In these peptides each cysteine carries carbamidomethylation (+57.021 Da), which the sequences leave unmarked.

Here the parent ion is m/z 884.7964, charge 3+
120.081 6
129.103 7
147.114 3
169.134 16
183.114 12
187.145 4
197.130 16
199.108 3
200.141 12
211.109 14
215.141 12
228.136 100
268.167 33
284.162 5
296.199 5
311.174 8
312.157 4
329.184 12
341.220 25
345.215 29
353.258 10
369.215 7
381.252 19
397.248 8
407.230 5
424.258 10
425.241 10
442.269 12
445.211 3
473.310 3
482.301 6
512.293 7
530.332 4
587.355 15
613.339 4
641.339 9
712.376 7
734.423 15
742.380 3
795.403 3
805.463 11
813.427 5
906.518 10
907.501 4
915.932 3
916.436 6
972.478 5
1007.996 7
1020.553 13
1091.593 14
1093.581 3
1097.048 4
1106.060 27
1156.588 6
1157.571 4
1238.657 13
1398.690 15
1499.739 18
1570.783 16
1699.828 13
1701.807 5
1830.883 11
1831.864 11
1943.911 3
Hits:
* INLTPVALMEATCFANTAFGGKPTK | 99%
Elemental formula: C118H190N30O35S2; Intensity explained: 85%; Cleavages seen: 21 of 24; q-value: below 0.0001; Observed mass: 2651.367 Da; Order taken from the database: I1-N2, P5-V6, P23-T24
Fragment matches:
228.136  b2+
268.167  internal PVA
345.215  y3+
1106.060  y21++
341.220  b3+
381.252  internal PVAL
1499.739  y14+
1570.783  y15+
169.134  internal PV-CO
197.130  internal PV
1398.690  y13+
587.355  y6+
734.423  y7+
211.109  b2-NH3+
1091.593  y11+
1020.553  y10+
1699.828  y16+
1238.657  y12+
442.269  b4+
215.141  internal LT
329.184  internal NLT
200.141  a2+
1830.883  y17+
805.463  y8+
906.518  y9+
424.258  b4-H2O+
425.241  b4-NH3+
641.339  internal PVALME
311.174  internal NLT-H2O
129.103  y1-H2O+
1007.996  y19++
369.215  internal TPVA
512.293  internal PVALM
916.436  y17++ isotope
120.081  imm. F
1156.588  y22++
972.478  y18++
1097.048  y21-H2O++
530.332  y5+
187.145  internal LT-CO
915.932  y17++
445.211  internal ALME
199.108  internal TP
147.114  y1+
473.310  y4+

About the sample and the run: The sample is from Arabidopsis thaliana. Cleavage enzyme: trypsin. Spectra from Q Exactive.